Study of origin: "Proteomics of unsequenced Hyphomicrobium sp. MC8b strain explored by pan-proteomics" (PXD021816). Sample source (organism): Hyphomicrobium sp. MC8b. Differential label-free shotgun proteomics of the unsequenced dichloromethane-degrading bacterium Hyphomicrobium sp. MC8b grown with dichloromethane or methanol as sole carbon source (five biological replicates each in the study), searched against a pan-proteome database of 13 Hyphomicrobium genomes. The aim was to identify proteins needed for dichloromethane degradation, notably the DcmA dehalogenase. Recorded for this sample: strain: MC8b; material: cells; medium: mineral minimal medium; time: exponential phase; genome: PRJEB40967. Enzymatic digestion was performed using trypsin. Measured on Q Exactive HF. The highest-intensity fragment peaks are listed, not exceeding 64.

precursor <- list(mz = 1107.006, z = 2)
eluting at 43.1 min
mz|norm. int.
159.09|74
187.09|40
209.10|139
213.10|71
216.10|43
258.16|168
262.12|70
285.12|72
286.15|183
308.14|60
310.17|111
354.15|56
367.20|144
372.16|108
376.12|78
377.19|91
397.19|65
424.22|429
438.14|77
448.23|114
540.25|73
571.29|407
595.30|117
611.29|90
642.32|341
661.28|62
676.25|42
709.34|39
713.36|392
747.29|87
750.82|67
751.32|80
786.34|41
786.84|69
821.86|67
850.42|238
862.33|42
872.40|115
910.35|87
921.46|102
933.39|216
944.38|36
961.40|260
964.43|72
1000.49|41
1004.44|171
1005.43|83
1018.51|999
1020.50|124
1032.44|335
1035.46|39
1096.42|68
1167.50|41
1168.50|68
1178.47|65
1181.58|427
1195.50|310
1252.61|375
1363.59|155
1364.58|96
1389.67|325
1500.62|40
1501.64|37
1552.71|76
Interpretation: VWTNC(+57.02)YHAYPAHAAFGGYK (prob. 99%)
Chemical formula: C104H137N27O26S
Calculated monoisotopic mass: 2211.9949 Da
Share of listed intensity explained: 80%
Bond coverage: 14 of 18
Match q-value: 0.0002
Observed mass: 2211.997 Da
Order taken from the database: V1-W2, T3-C5, Y18-K19
Fragment ions: 159.09 imm W | 209.10 int(HA) | 216.10 int(TN) | 258.16 a2 | 262.12 int(FGG) | 286.15 b2 | 310.17 y2 | 367.20 y3 | 372.16 int(YHA) | 376.12 int(TNC(+57.02)) | 377.19 int(PAHA) | 424.22 y4 | 438.14 int(NC(+57.02)Y) | 448.23 int(PAHAA) | 571.29 y5 | 595.30 int(PAHAAF) | 642.32 y6 | 661.28 b5 | 713.36 y7 | 750.82 b12^2 | 751.32 b12^2 isotope | 786.34 b13^2 | 786.84 b13^2 isotope | 821.86 b14^2 | 850.42 y8 | 921.46 y9 | 944.38 b7-NH3 | 961.40 b7 | 964.43 y17^2 | 1004.44 a8 | 1018.51 y10 | 1032.44 b8 | 1167.50 a9 | 1178.47 b9-NH3 | 1181.58 y11 | 1195.50 b9 | 1252.61 y12 | 1363.59 b11 | 1389.67 y13